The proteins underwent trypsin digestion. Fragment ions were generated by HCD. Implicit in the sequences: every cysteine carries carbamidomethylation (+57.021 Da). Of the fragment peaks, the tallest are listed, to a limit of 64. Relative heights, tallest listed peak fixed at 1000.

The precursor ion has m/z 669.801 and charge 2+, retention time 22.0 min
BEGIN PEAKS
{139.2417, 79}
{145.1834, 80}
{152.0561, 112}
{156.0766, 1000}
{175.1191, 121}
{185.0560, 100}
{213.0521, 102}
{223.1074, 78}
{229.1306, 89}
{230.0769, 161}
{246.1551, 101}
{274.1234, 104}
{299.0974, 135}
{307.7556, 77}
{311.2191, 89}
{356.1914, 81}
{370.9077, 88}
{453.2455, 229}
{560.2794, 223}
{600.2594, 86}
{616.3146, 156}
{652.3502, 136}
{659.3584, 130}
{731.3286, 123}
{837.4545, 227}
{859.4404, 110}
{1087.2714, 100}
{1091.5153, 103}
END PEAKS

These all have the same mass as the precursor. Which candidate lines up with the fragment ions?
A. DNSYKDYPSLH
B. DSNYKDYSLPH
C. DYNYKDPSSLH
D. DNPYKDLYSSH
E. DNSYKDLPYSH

(A)

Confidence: 0.99
Peak labels: 156.0766 -> y1, 453.2455 -> y4, 230.0769 -> b2, 616.3146 -> y5, 299.0974 -> b3-H2O, 731.3286 -> y6, 859.4404 -> y7, 1091.5153 -> y9-H2O, 213.0521 -> b2-NH3, 356.1914 -> y3